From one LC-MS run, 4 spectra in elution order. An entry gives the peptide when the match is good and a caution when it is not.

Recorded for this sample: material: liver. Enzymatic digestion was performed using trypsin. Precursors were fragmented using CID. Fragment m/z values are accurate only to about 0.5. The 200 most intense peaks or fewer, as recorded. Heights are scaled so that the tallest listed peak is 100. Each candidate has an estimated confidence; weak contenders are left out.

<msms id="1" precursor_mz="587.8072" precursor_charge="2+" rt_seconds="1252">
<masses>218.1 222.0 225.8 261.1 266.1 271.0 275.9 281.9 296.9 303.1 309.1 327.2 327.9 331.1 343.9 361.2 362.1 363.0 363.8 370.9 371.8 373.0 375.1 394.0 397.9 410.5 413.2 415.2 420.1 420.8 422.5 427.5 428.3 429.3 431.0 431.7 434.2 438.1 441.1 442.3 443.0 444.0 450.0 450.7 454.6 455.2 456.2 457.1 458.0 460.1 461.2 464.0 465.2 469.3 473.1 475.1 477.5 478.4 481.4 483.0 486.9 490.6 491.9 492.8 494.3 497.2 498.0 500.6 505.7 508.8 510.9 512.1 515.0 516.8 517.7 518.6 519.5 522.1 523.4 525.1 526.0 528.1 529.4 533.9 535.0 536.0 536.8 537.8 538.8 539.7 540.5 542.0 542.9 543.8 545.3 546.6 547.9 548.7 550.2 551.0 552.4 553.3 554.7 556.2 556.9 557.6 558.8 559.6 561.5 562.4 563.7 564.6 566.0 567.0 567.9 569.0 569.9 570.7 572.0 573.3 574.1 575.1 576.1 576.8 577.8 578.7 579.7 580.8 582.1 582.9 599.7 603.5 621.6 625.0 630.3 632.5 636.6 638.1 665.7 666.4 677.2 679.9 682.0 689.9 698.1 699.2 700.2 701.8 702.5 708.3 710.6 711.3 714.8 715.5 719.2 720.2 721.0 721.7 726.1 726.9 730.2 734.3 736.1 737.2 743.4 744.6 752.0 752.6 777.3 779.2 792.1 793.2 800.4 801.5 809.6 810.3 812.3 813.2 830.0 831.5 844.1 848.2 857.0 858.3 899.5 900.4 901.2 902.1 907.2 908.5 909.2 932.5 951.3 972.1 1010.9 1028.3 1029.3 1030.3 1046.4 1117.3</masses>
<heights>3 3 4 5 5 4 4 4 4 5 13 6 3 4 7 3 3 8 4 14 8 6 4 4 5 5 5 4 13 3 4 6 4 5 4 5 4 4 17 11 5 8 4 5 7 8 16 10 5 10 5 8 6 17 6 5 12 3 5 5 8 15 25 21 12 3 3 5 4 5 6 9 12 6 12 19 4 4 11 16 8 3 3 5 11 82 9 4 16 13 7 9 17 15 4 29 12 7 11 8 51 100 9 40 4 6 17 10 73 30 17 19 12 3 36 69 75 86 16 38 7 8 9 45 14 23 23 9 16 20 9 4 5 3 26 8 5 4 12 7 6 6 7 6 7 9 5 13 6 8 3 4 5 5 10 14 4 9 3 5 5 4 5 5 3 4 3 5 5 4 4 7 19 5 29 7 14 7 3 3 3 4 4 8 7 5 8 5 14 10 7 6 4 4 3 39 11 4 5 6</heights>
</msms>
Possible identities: unidentified

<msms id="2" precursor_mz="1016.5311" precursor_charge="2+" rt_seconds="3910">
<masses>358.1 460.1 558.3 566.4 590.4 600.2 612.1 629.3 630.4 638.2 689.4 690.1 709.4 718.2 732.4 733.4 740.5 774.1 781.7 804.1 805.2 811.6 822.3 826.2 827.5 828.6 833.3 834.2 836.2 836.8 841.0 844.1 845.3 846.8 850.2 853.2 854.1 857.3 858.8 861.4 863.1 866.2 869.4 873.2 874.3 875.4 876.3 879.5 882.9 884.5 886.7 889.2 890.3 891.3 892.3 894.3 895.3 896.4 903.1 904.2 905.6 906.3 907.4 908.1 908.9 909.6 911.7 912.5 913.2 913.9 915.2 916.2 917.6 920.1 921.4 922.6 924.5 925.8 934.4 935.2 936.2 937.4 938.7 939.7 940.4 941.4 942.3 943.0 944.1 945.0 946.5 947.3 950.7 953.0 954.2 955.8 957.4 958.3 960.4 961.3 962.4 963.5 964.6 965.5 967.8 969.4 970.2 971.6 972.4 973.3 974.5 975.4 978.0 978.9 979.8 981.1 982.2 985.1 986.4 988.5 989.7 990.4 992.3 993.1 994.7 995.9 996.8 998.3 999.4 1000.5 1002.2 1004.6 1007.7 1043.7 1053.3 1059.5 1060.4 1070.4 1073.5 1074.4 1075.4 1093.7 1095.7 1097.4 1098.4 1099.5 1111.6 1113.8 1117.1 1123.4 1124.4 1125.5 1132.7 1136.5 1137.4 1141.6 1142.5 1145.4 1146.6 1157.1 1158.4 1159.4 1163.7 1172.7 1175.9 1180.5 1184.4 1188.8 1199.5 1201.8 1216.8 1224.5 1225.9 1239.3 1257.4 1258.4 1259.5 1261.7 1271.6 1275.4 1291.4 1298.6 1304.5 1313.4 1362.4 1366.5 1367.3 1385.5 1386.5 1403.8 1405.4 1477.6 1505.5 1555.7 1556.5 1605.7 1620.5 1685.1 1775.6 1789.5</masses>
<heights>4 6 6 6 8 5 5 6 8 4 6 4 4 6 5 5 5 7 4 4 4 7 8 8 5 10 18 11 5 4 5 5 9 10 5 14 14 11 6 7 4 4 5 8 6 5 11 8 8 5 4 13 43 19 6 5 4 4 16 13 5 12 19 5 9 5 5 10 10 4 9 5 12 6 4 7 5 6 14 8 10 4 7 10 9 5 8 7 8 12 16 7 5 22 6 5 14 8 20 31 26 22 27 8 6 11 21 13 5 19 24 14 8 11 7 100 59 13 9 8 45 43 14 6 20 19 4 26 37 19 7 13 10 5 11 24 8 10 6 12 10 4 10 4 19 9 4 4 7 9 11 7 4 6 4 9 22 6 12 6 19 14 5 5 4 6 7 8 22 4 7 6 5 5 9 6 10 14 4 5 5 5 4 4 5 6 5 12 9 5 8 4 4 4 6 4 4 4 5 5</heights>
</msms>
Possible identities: none found

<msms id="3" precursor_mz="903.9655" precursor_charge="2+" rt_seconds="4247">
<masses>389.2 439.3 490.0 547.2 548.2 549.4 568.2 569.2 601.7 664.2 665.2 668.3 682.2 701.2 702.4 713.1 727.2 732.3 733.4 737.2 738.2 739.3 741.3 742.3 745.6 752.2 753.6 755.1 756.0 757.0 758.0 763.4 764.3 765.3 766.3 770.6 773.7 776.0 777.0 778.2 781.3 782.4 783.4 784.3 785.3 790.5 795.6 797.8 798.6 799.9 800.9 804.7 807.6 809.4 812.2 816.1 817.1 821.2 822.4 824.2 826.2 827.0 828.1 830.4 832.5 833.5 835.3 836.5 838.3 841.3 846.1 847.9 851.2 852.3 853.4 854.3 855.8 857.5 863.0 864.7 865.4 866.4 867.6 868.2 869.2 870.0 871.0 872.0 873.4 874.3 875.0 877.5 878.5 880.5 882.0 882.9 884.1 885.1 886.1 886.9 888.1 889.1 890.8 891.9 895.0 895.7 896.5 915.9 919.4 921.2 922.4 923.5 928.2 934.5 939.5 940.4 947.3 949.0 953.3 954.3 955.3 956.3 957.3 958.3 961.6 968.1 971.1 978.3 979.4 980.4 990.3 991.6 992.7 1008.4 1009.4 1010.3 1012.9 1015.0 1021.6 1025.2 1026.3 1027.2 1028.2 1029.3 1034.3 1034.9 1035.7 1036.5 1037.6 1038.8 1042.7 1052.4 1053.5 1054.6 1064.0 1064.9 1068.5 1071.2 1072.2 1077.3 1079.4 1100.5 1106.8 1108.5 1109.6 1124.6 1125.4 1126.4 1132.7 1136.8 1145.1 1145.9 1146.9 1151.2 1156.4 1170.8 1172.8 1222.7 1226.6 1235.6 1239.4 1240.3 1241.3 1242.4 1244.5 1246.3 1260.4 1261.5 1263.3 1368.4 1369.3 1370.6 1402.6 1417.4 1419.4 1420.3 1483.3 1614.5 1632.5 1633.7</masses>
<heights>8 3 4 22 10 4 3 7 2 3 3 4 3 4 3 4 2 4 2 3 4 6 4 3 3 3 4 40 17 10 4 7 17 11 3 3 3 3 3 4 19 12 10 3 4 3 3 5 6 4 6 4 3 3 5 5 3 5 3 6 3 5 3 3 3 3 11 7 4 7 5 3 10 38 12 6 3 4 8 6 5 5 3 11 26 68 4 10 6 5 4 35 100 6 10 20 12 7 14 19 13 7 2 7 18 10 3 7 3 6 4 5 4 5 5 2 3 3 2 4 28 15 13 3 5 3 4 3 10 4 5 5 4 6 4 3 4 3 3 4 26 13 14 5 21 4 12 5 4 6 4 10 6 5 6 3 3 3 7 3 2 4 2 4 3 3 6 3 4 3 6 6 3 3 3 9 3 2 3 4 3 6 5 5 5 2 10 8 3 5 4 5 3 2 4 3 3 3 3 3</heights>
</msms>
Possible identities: unknown

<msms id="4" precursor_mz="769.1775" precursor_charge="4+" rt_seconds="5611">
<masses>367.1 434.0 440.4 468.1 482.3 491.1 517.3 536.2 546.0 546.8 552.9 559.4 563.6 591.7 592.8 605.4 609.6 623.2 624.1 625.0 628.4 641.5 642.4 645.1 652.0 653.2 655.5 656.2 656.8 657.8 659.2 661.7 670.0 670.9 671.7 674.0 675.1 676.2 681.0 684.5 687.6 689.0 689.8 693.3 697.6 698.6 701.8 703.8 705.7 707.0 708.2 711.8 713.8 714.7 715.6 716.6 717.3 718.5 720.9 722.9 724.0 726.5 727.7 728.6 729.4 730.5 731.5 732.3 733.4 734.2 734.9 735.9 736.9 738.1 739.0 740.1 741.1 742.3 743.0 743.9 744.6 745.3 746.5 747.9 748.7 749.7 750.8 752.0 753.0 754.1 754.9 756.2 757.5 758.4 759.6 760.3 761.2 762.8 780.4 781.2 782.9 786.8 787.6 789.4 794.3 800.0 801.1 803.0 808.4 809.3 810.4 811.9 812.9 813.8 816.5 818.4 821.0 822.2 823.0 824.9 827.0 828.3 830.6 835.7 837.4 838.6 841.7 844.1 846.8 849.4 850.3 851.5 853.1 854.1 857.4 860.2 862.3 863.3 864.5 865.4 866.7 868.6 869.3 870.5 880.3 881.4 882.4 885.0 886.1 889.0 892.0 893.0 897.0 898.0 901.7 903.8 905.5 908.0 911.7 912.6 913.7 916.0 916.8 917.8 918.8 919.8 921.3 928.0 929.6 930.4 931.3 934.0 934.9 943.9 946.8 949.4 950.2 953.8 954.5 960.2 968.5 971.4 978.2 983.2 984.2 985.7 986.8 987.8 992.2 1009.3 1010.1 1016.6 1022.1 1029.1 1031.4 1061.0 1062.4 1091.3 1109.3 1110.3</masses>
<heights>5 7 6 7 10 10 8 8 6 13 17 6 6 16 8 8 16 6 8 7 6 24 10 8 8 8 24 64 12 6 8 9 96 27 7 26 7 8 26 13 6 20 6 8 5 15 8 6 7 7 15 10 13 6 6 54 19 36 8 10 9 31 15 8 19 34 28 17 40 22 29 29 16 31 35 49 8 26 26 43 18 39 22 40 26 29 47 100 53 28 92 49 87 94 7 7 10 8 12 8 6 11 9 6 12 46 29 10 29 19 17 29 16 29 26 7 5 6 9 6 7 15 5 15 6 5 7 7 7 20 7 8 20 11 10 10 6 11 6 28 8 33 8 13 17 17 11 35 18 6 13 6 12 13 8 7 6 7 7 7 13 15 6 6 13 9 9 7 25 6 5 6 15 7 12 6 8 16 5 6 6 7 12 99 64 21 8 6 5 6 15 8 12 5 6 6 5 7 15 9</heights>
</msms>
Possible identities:
1) [Carbamidomethyl]-YVNLEGFTQPVAVFLGVPFAKPPLGSLR | 55%
2) YVNLE[Carbamidomethyl]GFTQPVAVFLGVPFAKPPLGSLR | 5%
3) none of these | 40%
The peaks do not settle the modification site.
Fragment matches for the first candidate: 670.0 = y13++ | 726.5 = y14++ | 733.4 = b6 | 734.2 = b6 M+1 | 800.0 = y15++ | 811.9 = b14++ | 868.6 = b15++ | 880.3 = b7 | 885.0 = y17++ | 897.0 = b16++ | 983.2 = y19++